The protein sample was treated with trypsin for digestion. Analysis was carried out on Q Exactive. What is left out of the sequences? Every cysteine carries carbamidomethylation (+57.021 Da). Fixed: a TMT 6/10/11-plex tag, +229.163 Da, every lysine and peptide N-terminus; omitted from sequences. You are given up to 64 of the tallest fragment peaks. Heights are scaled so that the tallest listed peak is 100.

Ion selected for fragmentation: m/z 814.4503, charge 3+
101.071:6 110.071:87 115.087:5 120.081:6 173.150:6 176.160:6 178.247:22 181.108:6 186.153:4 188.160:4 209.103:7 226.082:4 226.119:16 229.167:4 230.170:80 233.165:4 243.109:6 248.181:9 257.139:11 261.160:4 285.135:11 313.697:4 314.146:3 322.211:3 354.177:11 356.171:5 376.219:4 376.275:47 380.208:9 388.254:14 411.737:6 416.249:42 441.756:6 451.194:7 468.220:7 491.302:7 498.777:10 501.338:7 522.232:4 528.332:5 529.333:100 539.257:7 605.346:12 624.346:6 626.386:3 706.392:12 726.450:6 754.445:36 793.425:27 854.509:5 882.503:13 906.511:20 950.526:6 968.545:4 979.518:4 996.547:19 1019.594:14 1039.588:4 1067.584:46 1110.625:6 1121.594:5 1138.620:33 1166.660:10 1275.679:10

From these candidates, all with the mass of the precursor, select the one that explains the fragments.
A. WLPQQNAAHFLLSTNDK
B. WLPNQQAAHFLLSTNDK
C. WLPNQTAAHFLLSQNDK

Result: A, WLPQQNAAHFLLSTNDK. Ion types: b and y; matched: 17 for A, 15 for B and 6 for C.

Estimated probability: 99%
Annotated peaks:
immonium Q	101.071
immonium H	110.071
immonium F	120.081
AH-CO internal	181.108
AH internal	209.103
PQ internal	226.119
tag ion	230.170
FL-CO internal	233.165
QN internal	243.109
HF-CO internal	257.139
FL internal	261.160
HF internal	285.135
QNA internal	314.146
PQQ internal	354.177
AHF internal	356.171
y1+	376.275
a1+	388.254
b1+	416.249
PQQN internal	468.220
y2+	491.302
a2+	501.338
b2+	529.333
PQQNA internal	539.257
y3+	605.346
b3+	626.386
y4+	706.392
a4+	726.450
b4+	754.445
y5+	793.425
a5+	854.509
b5+	882.503
y6+	906.511
a6+	968.545
b6-NH3+	979.518
b6+	996.547
y7+	1019.594
a7+	1039.588
b7+	1067.584
a8+	1110.625
b8-NH3+	1121.594
b8+	1138.620
y8+	1166.660
b9+	1275.679